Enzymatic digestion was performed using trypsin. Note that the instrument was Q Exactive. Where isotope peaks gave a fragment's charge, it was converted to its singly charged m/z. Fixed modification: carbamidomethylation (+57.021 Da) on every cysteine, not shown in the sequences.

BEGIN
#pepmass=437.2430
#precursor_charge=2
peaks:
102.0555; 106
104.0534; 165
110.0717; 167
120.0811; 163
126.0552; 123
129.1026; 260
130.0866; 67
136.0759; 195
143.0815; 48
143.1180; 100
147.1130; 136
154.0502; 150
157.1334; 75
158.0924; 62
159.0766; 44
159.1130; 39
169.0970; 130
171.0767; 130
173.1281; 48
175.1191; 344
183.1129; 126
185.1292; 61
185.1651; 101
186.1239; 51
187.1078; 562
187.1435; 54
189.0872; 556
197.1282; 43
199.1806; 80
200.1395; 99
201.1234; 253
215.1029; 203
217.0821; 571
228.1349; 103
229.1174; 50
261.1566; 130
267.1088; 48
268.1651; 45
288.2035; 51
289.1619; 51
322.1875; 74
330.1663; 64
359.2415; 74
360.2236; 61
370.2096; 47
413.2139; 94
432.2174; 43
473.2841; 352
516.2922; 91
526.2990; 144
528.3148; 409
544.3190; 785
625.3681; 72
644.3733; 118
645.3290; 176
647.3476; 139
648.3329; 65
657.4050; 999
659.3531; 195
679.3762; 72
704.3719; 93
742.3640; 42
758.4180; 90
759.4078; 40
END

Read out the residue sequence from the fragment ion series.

The neutral mass calculated from the precursor m/z 437.2430 and charge 2+ is 872.471 Da.

y-ion series, C-terminus onward, starting at 19.018 (water plus a proton):
y1 175.1191: +156.1013 = R
y2 288.2035: +113.0844 = L/I
y3 359.2415: +71.0380 = A
y4 473.2841: +114.0426 = N
y5 544.3190: +71.0349 = A
y6 657.4050: +113.0860 = L/I
From the final y ion to the whole peptide (MH+): 216.07 = a gap, perhaps D + T, or E + S

From a start of one proton (1.007), the b ions read from the N-terminal end:
b2 217.0821: +216.0748 = a gap, perhaps D + T, or E + S
b3 330.1663: +113.0842 = L/I

That gives (216.0748 Da)LANALR; these steps do not settle the rest. I and L are not distinguished.

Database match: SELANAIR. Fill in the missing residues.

216.0748 Da is SE, whose residues add up to 216.075.
The whole peptide comes to 872.472 Da, against 872.471 measured.

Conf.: high
Annotated peaks:
102.0555,imm(E)
158.0924,y1-NH3
175.1191,y1
189.0872,a2
217.0821,b2
288.2035,y2
330.1663,b3
359.2415,y3
370.2096,internal-LANA
473.2841,y4
544.3190,y5
657.4050,y6